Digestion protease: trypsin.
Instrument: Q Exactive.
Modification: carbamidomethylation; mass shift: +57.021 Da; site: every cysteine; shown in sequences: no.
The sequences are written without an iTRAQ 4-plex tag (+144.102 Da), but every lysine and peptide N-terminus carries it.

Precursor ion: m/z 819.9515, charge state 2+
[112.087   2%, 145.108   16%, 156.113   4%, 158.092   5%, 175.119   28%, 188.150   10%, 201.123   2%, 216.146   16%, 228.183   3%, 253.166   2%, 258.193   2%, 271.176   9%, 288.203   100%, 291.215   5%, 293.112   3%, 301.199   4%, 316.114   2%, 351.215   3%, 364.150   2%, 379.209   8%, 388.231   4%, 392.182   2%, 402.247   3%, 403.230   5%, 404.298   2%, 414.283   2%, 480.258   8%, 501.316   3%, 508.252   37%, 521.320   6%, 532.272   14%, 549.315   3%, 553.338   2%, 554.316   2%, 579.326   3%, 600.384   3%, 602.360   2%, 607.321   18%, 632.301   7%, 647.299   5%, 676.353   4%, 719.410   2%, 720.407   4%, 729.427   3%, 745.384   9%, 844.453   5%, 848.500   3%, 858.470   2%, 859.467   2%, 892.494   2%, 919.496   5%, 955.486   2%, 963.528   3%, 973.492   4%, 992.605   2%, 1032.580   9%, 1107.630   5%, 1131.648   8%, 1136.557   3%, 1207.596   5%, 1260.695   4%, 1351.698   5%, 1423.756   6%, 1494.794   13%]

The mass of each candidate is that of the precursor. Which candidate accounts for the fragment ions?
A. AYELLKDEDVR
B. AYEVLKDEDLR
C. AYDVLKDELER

AYEVLKDEDLR, candidate B.

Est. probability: 99%
Assigned peaks:
- Imm-R-NH3, 112.087
- intact tag, 145.108
- y1-NH3, 158.092
- y1, 175.119
- a1, 188.150
- b1, 216.146
- y2-NH3, 271.176
- y2, 288.203
- int(YE), 293.112
- a2, 351.215
- b2, 379.209
- int(KD), 388.231
- int(YEV), 392.182
- y3, 403.230
- a3, 480.258
- int(LKD), 501.316
- b3, 508.252
- y4, 532.272
- b7^2, 554.316
- a4, 579.326
- int(VLKD), 600.384
- b4, 607.321
- int(KDED), 632.301
- y5, 647.299
- b9^2, 676.353
- b5, 720.407
- y6, 919.496
- b6, 992.605
- y7, 1032.580
- b7, 1107.630
- y8, 1131.648
- y9, 1260.695
- b9, 1351.698
- y10, 1423.756